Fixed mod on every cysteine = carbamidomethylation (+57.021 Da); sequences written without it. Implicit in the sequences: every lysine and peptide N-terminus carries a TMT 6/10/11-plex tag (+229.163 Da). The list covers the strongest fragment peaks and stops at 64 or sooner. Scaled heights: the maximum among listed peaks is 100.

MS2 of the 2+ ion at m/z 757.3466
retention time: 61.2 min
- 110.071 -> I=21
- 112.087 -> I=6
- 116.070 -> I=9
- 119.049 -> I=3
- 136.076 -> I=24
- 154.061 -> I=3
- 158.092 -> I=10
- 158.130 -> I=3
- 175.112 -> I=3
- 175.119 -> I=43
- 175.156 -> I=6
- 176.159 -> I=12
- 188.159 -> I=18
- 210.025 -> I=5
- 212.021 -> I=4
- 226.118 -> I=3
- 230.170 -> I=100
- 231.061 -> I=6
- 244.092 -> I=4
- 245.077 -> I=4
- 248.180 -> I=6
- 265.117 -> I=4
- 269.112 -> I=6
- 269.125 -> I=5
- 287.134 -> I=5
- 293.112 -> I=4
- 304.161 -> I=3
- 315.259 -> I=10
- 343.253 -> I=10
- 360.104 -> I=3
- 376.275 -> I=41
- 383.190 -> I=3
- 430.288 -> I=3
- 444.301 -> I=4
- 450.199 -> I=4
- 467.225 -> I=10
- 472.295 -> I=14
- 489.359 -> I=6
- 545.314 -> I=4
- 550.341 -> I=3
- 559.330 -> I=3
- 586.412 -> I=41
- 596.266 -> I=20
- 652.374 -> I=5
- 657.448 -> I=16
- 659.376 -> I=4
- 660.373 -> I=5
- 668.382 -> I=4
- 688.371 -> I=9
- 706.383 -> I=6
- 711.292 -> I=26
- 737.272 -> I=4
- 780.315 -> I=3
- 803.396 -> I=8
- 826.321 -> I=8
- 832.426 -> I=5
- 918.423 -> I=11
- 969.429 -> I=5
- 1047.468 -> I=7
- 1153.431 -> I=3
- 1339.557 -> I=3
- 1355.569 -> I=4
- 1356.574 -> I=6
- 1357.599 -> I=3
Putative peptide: LESEN(deam)DEYER
Estimated confidence: 99%
Calculated monoisotopic mass: 1512.6783 Da; Backbone bonds with an ion: 9 of 9; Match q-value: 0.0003; Protein: Pre-mRNA-processing factor 6 (PRPF6, O94906); Species: Homo sapiens; Residues the ladder does not order: none
Matched peaks: 230.17: intact tag, 175.12: y1, 711.29: y5, 136.08: Imm-Y, 596.27: y4, 472.30: b2, 918.42: b6, 343.25: b1, 158.09: y1-17, 315.26: a1, 467.23: y3, 688.37: b4, 826.32: y6, 803.40: b5, 1047.47: b7, 112.09: Imm-R-17, 287.13: y2-17, 660.37: a4, 450.20: y3-17, 444.30: a2, 360.10: EN(deam)D internal, 1153.43: y9-18, 304.16: y2, 559.33: b3, 1339.56: b9

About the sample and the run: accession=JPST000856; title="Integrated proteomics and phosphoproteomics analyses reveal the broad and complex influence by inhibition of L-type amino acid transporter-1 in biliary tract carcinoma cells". The sample analysed here came from Homo sapiens. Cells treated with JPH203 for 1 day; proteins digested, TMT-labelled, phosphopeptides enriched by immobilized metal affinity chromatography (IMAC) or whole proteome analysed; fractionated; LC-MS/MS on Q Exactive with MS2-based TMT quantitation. Experimental condition: strain: KKU-213; material: biliary tract cancer cells; extract: whole proteome. Cleavage enzyme: trypsin. The measurements were made on Q Exactive.